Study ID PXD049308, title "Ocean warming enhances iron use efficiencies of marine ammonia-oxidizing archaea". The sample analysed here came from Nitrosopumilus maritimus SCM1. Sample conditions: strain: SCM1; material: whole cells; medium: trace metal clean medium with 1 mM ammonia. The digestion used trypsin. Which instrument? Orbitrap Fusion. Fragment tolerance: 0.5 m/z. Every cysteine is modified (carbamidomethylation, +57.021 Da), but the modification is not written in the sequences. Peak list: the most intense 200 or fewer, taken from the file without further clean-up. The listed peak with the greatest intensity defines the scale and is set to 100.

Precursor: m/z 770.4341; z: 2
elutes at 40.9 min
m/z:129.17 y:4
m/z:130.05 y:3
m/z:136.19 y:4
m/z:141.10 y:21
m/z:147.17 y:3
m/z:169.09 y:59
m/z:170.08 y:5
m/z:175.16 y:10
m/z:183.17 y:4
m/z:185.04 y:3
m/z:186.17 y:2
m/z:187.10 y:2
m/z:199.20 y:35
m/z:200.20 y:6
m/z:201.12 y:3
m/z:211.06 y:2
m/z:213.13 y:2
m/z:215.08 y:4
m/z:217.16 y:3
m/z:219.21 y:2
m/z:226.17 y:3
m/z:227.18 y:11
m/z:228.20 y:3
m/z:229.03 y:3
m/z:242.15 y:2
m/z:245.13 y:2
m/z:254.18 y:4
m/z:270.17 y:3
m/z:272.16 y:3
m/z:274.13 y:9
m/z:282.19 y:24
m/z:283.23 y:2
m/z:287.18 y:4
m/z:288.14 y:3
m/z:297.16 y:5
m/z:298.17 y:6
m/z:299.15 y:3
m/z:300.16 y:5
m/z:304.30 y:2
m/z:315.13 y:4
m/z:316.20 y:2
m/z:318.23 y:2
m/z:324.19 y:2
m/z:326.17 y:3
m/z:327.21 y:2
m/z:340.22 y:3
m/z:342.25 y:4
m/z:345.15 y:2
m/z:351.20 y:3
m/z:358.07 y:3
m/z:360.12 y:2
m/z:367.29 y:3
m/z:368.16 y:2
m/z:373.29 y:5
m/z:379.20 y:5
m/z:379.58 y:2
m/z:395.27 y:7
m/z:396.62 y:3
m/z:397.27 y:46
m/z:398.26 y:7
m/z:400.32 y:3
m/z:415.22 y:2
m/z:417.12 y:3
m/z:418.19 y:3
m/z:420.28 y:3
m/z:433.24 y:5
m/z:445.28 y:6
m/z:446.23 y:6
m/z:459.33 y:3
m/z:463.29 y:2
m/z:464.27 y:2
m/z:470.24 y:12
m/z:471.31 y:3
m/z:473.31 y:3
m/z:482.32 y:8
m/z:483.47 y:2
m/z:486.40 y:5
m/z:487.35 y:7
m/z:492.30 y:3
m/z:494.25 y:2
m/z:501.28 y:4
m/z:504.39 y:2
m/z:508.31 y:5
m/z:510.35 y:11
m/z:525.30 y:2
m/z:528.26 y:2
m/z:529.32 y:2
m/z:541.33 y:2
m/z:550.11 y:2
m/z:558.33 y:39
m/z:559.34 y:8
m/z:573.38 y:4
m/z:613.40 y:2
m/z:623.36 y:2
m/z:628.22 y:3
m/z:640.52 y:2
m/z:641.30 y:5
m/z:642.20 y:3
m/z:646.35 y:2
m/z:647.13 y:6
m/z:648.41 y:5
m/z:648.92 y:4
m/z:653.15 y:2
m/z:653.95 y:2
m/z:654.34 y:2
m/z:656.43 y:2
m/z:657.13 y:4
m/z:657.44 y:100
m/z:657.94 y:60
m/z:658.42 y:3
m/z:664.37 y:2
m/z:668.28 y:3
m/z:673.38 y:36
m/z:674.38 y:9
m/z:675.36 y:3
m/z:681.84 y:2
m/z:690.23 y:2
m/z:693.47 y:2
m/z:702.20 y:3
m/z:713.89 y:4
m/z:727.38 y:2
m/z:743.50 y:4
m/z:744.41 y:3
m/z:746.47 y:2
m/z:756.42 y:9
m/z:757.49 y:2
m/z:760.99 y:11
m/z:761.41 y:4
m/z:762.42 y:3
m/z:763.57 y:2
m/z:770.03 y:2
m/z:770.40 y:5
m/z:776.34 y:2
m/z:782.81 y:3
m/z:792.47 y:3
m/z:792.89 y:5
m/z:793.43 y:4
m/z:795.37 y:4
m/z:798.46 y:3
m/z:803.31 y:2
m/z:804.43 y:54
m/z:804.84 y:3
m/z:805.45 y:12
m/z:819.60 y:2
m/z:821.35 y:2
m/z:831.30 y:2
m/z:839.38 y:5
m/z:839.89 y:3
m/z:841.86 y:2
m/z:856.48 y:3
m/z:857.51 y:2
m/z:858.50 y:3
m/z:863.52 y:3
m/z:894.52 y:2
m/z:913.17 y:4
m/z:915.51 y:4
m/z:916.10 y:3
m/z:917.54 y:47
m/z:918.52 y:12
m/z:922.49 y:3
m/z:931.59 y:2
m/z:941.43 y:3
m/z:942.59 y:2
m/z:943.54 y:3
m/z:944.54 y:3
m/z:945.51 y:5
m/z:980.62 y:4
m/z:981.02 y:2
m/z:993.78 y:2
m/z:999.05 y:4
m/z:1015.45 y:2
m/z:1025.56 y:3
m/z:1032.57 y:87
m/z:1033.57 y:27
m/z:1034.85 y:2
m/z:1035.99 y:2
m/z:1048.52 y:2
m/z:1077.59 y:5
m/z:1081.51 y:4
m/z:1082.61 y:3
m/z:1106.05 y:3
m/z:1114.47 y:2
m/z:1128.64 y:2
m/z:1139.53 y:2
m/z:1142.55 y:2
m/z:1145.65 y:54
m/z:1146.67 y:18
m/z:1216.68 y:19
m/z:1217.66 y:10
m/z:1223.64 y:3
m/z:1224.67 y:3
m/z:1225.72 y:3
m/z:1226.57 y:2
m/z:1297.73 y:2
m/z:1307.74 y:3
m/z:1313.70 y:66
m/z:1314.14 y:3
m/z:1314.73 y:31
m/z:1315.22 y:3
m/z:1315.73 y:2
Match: IIPAIDLMDGQVVR
How sure: almost certain
Competing matches: nothing close
PTMs: none | Error: +3.0 ppm | Matched intensity: 46% | Backbone bonds with an ion: 12 of 13 | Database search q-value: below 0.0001 | Taxon: Nitrosopumilus maritimus | Precursor neutral mass: 1538.854 Da | Residues whose order the peaks leave open: none
Interpreted peaks:
175.16 → y1
199.20 → a2
227.18 → b2
274.13 → y2
324.19 → b3
367.29 → a4
373.29 → y3
395.27 → b4
501.28 → y4
541.33 → y5-NH3
558.33 → y5
559.34 → y5 isotope
623.36 → b6
657.44 → y12 2+
673.38 → y6
674.38 → y6 isotope
804.43 → y7
917.54 → y8
918.52 → y8 isotope
1032.57 → y9
1033.57 → y9 isotope
1145.65 → y10
1146.67 → y10 isotope
1216.68 → y11
1217.66 → y11 isotope
1313.70 → y12